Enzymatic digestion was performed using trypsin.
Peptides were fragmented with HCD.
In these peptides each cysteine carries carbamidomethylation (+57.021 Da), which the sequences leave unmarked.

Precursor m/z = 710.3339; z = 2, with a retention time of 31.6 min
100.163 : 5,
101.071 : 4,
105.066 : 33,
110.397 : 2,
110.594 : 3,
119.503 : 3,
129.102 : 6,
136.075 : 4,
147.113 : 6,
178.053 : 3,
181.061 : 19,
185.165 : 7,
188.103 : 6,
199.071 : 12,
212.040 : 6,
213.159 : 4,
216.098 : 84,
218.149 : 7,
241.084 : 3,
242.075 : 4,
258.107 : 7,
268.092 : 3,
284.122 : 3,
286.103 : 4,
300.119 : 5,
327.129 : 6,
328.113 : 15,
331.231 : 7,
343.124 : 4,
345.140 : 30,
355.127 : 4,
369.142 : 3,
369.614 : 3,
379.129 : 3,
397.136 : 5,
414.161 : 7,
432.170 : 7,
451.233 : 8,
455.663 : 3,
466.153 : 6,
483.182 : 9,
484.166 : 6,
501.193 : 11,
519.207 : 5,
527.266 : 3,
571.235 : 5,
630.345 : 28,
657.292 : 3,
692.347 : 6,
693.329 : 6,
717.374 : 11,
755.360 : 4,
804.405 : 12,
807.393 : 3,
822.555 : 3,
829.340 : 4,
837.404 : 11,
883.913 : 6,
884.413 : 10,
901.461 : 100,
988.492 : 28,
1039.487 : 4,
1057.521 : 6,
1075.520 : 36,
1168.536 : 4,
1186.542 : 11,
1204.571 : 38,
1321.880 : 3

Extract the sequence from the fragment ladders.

Taking the precursor at m/z 710.3339 with its charge of 2+, we get a neutral mass of 1418.653 Da.

The y series goes from the C-terminus, and its starting value is water plus a proton (19.018):
y1 147.113: +128.095 = K
y2 218.149: +71.036 = A
y3 331.231: +113.082 = L/I
y(n) 630.345: +299.114 = an unread stretch
y(n) 717.374: +87.029 = S
y(n) 804.405: +87.031 = S
y(n) 901.461: +97.056 = P
y(n) 988.492: +87.031 = S
y(n) 1075.520: +87.028 = S
y(n) 1204.571: +129.051 = E
Remaining mass between the last y ion and MH+: 215.09 = a gap (could be N + T, or Q + S, in either order)

Reading the b ions from the N-terminus, with a proton (1.007) as the start:
b2 216.098: +215.091 = a gap (could be N + T, or Q + S, in either order)
b3 345.140: +129.042 = E
b4 432.170: +87.030 = S
b5 519.207: +87.037 = S

Together the steps give <215.091>ESSPSS<299.114>LAK, with each open stretch written as its mass. L is written for L/I.

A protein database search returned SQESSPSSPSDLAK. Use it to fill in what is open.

SQ weighs 215.091, for the gap of 215.091.
PSD weighs 299.112, for the gap of 299.114.
Total: 1418.653 Da calculated, 1418.653 Da from the precursor.

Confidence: 99%
Fragment matches: 101.071 imm(Q) | 129.102 y1-18 | 147.113 y1 | 188.103 a2 | 199.071 b2-17 | 216.098 b2 | 218.149 y2 | 258.107 internal QE | 300.119 internal PSD | 327.129 b3-18 | 328.113 b3-17 | 331.231 y3 | 345.140 b3 | 414.161 b4-18 | 432.170 b4 | 451.233 y9^2 | 501.193 b5-18 | 519.207 b5 | 571.235 internal PSSPSD | 630.345 y6 | 717.374 y7 | 804.405 y8 | 901.461 y9 | 988.492 y10 | 1057.521 y11-18 | 1075.520 y11 | 1186.542 y12-18 | 1204.571 y12